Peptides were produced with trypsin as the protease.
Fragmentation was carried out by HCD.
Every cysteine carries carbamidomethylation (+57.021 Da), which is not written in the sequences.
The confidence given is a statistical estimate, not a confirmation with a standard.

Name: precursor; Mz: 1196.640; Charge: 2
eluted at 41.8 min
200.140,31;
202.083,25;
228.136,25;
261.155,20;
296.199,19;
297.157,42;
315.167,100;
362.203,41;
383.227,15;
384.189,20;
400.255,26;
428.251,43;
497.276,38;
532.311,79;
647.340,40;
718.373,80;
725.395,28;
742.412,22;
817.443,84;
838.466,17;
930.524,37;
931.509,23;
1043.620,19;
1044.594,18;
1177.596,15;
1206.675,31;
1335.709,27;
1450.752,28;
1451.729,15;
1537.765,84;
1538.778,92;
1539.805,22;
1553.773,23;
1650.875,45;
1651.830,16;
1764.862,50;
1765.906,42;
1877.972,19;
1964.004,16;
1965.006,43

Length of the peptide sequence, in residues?
Number of residues: 22.

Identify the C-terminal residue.
It is lysine (K).

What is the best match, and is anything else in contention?
ISNISLNISDEYLIVADGITNK (confident, 99%)

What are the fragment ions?
315.167,b3+
1538.778,y14+ M+1
1537.765,y14+
817.443,y8+
718.373,y7+
532.311,y5+
1650.875,y15+
1965.006,y18+
428.251,b4+
297.157,b3-H2O+
362.203,y3+
647.340,y6+
497.276,b5-H2O+
930.524,y9+
200.140,internal-NI-CO
1206.675,y11+
725.395,b7-NH3+
1450.752,y13+
1335.709,y12+
400.255,a4+
202.083,internal-SN
228.136,internal-NI
742.412,b7+
261.155,y2+
1043.620,y10+
1877.972,y17+
838.466,b8-NH3+

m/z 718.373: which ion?
For m/z 718.373, the assignment is y7+: the last 7 residues (ADGITNK), charge 1+.

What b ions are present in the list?
b3, b4 and b7.

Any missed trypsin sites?
Missed cleavages: none.